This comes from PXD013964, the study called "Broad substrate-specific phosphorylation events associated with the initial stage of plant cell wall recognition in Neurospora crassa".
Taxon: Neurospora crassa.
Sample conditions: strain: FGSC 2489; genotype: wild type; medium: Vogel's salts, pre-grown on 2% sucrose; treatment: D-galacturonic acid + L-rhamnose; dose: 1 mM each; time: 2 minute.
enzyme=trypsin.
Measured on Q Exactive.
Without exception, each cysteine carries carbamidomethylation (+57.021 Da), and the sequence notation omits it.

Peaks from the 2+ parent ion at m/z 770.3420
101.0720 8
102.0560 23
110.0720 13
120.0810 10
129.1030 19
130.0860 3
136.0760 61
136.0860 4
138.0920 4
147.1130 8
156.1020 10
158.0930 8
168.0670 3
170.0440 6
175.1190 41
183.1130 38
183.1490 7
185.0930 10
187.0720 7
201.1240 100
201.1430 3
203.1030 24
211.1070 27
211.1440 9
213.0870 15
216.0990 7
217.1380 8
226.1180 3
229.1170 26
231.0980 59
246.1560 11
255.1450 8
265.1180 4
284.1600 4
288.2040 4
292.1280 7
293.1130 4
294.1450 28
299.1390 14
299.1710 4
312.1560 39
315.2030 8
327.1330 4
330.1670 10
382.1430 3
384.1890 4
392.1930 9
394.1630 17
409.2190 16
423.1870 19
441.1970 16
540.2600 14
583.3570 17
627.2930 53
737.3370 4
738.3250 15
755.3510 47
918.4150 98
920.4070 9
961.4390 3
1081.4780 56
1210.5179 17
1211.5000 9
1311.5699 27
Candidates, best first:
- EVTEYYQSMYAR	0.99
Monoisotopic mass: 1538.6711 Da; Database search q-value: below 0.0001; Protein's organism: Neurospora crassa; Order not fixed by the main ion series: E1-V2
Assignments: immonium Q at 101.07; a1 at 102.06; immonium Y at 136.08; y1-NH3 at 158.09; y1 at 175.12; a2 at 201.12; internal TE-CO at 203.10; b2-H2O at 211.11; internal TE-H2O at 213.09; internal QS at 216.10; b2 at 229.12; internal TE at 231.10; y2 at 246.16; internal EY-CO at 265.12; internal YQ at 292.13; internal EY at 293.11; internal YY-CO at 299.14; b3-H2O at 312.16; internal YY at 327.13; b3 at 330.17; internal SMY at 382.14; y3-NH3 at 392.19; internal TEY at 394.16; y3 at 409.22; b4-H2O at 441.20; y4 at 540.26; y5 at 627.29; y6-H2O at 737.34; y6-NH3 at 738.33; y6 at 755.35; y7 at 918.42; y8 at 1081.48; y9 at 1210.52; y10 at 1311.57